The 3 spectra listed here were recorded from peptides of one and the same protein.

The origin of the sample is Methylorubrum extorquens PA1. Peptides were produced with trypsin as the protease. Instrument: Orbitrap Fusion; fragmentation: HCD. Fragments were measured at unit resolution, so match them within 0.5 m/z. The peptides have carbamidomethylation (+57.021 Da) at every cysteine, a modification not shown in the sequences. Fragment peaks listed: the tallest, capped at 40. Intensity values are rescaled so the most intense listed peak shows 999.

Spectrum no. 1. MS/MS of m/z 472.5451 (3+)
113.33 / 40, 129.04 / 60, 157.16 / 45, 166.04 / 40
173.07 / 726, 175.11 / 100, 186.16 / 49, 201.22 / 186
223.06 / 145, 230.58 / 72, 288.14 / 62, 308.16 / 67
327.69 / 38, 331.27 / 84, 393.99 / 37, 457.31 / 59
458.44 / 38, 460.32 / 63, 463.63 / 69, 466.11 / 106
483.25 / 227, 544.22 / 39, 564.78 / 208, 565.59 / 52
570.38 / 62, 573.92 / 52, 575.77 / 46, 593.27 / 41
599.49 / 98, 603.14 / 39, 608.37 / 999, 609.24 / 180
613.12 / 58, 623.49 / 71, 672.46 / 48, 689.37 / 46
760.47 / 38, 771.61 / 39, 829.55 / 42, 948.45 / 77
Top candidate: SLSYGMSDDERR
Conf.: high, 99%
Labelled peaks: 608.37 [y10 2+], 173.07 [a2], 483.25 [y8 2+], 564.78 [y9 2+], 201.22 [b2], 175.11 [y1], 599.49 [y10-H2O 2+], 331.27 [y2], 948.45 [y8-NH3], 460.32 [y3], 157.16 [y1-H2O]

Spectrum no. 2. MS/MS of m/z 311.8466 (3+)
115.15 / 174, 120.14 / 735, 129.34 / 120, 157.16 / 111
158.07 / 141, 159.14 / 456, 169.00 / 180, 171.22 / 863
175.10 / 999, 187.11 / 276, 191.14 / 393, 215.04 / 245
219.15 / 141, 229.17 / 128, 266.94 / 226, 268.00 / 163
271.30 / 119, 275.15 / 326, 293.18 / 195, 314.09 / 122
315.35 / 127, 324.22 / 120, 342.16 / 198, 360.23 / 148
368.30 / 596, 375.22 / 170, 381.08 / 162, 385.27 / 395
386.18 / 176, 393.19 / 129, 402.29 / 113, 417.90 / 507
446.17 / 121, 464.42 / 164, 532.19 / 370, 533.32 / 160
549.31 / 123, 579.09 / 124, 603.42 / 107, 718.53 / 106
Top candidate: VVDAFARR
Conf.: high, 99%
Labelled peaks: 175.10 [y1], 171.22 [a2], 120.14 [imm. F], 368.30 [y6 2+], 417.90 [y7 2+], 385.27 [b4], 532.19 [b5], 275.15 [y4 2+], 293.18 [b6-H2O 2+], 533.32 [b5 M+1], 549.31 [y4], 314.09 [b3], 402.29 [y3]

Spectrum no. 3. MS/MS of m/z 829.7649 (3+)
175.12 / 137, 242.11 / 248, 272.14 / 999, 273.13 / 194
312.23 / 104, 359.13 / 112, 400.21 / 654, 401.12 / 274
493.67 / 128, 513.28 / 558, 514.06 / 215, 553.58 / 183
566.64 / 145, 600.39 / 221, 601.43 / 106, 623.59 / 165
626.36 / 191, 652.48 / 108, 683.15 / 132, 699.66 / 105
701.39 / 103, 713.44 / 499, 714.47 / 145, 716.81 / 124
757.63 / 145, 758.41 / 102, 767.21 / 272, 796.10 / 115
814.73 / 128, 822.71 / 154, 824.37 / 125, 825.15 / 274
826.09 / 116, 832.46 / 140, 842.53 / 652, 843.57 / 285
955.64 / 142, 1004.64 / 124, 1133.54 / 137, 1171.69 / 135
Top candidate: LQTQETMTAQIADTIESILQPR
Conf.: high, 99%
Labelled peaks: 272.14 [y2], 400.21 [y3], 842.53 [y7], 513.28 [y4], 713.44 [y6], 843.57 [y7 M+1], 767.21 [b14 2+], 242.11 [b2], 600.39 [b5], 626.36 [y5], 623.59 [b11 2+], 714.47 [y6 M+1], 955.64 [y8], 832.46 [b7], 175.12 [y1], 1171.69 [y10], 716.81 [b13 2+], 601.43 [b5 M+1], 701.39 [b6]

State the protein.
GTP cyclohydrolase 1 (folE, Q84FV8).

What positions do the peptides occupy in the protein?
SLSYGMSDDERR (27-38), VVDAFARR (187-194), LQTQETMTAQIADTIESILQPR (195-216).

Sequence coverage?
Covered residues: 42/269 (16%).